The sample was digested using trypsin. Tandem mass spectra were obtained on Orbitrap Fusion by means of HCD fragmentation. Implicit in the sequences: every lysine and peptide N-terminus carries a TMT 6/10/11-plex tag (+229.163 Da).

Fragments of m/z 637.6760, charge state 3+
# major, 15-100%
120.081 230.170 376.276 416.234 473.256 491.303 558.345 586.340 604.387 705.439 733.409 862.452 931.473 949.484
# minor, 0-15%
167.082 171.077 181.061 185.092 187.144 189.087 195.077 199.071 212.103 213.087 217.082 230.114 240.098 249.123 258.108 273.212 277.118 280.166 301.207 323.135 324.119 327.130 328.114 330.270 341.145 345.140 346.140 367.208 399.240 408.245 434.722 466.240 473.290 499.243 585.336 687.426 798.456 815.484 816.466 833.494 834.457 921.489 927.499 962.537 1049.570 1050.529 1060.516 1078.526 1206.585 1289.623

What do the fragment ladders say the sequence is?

A neutral mass of 1910.006 Da follows from the precursor at m/z 637.6760 with charge 3+.

With water plus a proton (19.018) as the starting point, the y ladder from the C-terminus reads:
y1 376.276: +357.258 = K(+229.16)
y2 491.303: +115.027 = D
y3 604.387: +113.084 = L/I
y4 705.439: +101.052 = T
y5 833.494: +128.055 = Q
y6 962.537: +129.043 = E
y7 1049.570: +87.033 = S
Last y ion to MH+: 861.44 = a gap, left open

The b-ion series, read from the N-terminus, with a start of 1.007 (one proton):
b1 301.207: +300.200 = A with the terminal +229.16
b2 416.234: +115.027 = D
b3 473.256: +57.022 = G
b4 586.340: +113.084 = L/I
b5 733.409: +147.069 = F
b6 862.452: +129.043 = E
b7 949.484: +87.032 = S
b8 1078.526: +129.042 = E
b9 1206.585: +128.059 = Q

Peptide match ADGLFESEQTLDK; calc. mass 1910.004 Da. The steps do not tell L from I, so the letters chosen there are not shown by the ladders.

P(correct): 99%
Assigned peaks: 120.081 (Imm-F), 189.087 (int. ES-28), 199.071 (int. ES-18), 212.103 (int. QT-18), 217.082 (int. ES), 230.114 (int. QT), 230.170 (whole tag), 240.098 (int. EQ-18), 249.123 (int. FE-28), 258.108 (int. EQ), 273.212 (a1), 277.118 (int. FE), 301.207 (b1), 327.130 (int. SEQ-18), 345.140 (int. SEQ), 376.276 (y1), 408.245 (y5-18^2+), 416.234 (b2), 473.256 (b3), 473.290 (y2-18), 491.303 (y2), 558.345 (a4), 586.340 (b4), 604.387 (y3), 687.426 (y4-18), 705.439 (y4), 733.409 (b5), 815.484 (y5-18), 816.466 (y5-17), 833.494 (y5), 834.457 (a6), 862.452 (b6), 921.489 (a7), 931.473 (b7-18), 949.484 (b7), 962.537 (y6), 1049.570 (y7), 1050.529 (a8), 1060.516 (b8-18), 1078.526 (b8), 1206.585 (b9), 1289.623 (b10-18)